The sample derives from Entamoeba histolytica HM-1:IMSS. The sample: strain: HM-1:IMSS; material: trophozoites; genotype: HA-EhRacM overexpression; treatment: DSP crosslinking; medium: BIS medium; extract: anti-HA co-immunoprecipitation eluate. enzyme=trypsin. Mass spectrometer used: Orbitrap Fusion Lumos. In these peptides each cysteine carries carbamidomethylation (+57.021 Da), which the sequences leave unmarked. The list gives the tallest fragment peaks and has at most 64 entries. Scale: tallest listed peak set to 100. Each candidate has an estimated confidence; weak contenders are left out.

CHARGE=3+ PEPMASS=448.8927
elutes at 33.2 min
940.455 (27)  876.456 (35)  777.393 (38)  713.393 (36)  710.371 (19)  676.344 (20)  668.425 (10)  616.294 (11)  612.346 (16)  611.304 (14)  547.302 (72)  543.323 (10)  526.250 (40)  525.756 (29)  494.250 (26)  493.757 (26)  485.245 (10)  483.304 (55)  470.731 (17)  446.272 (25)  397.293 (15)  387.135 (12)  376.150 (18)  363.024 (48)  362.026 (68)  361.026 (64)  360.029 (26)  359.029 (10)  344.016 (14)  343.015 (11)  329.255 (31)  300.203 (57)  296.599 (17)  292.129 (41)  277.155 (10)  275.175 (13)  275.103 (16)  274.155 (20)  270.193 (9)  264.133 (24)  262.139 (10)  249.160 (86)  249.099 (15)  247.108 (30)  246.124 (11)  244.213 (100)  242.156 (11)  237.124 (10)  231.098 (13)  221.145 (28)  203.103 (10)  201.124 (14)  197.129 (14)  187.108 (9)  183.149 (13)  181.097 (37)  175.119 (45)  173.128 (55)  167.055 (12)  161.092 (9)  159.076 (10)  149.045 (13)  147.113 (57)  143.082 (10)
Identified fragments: y1 +K (147.113), y4 +PM[+15.9949]R (547.302), y4²⁺ (274.155), y5 +E (676.344), y6 +T (777.393), y7 +Y (940.455), y7²⁺ (470.731), y9²⁺ +YQ (616.294), b2 +LY (277.155), y4-CH4SO (483.304), y4-CH4SO²⁺ (242.156), y5-CH4SO (612.346), y6-CH4SO (713.393), y7-CH4SO (876.456), y8-H2O²⁺ (525.756), y8-NH3²⁺ (526.250), a2 (249.160)
Top candidate: LYQYTEPM[+15.9949]RK
ID confidence: secure
Modifications: oxidation on M8
Matched intensity: 34%
Bond coverage: 7 of 9
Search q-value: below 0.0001
Measured neutral mass: 1343.656 Da
Order not shown by the fragments: P7-R9